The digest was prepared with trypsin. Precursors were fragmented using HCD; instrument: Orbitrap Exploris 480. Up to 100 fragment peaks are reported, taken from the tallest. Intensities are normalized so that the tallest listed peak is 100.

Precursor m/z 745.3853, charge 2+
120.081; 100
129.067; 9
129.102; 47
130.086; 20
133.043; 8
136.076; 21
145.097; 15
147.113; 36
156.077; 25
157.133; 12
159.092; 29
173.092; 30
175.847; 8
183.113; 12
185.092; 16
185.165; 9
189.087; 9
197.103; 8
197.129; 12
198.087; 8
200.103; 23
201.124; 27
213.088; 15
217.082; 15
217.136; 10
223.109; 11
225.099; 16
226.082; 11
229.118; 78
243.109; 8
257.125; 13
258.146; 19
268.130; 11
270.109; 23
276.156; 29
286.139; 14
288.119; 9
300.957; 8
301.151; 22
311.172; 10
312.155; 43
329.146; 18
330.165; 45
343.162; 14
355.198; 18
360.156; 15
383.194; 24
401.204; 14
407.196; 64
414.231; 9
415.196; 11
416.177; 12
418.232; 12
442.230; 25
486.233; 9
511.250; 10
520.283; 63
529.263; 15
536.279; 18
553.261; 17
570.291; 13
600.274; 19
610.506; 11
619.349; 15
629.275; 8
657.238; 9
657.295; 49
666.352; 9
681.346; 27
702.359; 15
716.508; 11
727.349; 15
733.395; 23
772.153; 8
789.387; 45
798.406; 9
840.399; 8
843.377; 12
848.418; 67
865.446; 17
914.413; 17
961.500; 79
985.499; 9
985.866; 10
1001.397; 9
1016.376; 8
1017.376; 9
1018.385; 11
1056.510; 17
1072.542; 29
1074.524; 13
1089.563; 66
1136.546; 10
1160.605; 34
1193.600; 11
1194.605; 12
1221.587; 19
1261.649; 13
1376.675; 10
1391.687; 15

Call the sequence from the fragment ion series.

Precursor (2+) at m/z 745.3853: neutral mass 1488.756 Da.

y series from the C-terminal end, starting value H2O + H+ (19.018):
y1 147.113: +128.095 = K
y2 276.156: +129.043 = E
y3 407.196: +131.040 = M
y4 520.283: +113.087 = L/I
y5 619.349: +99.066 = V
y6 733.395: +114.046 = N
y7 848.418: +115.023 = D
y8 961.500: +113.082 = L/I
y9 1089.563: +128.063 = Q
y10 1160.605: +71.042 = A
y11 1261.649: +101.044 = T
y12 1376.675: +115.026 = D
From the last y ion to the intact peptide (MH+): 113.09 = L/I

b ions in order from the N-terminus, measured from a proton (1.007):
b2 229.118: +228.111 = a mass that would fit D + L/I, or E + V, or M + P
b3 330.165: +101.047 = T
b4 401.204: +71.039 = A
b5 529.263: +128.059 = Q

Sequence matched: LDTAQIDNVLMEK (theoretical mass 1488.749 Da). Telling L from I takes more than these masses.

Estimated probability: 99%
Identified fragments: 961.500 y8+; 229.118 b2+; 848.418 y7+; 1089.563 y9+; 407.196 y3+; 520.283 y4+; 129.102 y1-H2O+; 330.165 b3+; 312.155 b3-H2O+; 147.113 y1+; 1160.605 y10+; 173.092 internal TA; 1072.542 y9-NH3+; 276.156 y2+; 201.124 a2+; 442.230 internal IDNV; 383.194 b4-H2O+; 200.103 internal AQ; 733.395 y6+; 270.109 internal DTA-H2O; 301.151 internal TAQ; 130.086 y1-NH3+; 258.146 y2-H2O+; 329.146 internal DNV; 536.279 y9-H2O++; 217.082 internal DT; 529.263 b5+; 145.097 internal TA-CO; 619.349 y5+; 401.204 b4+; 343.162 internal IDN; 1261.649 y11+; 416.177 internal DTAQ; 1376.675 y12+; 511.250 b5-H2O+; 288.119 internal DTA; 189.087 internal DT-CO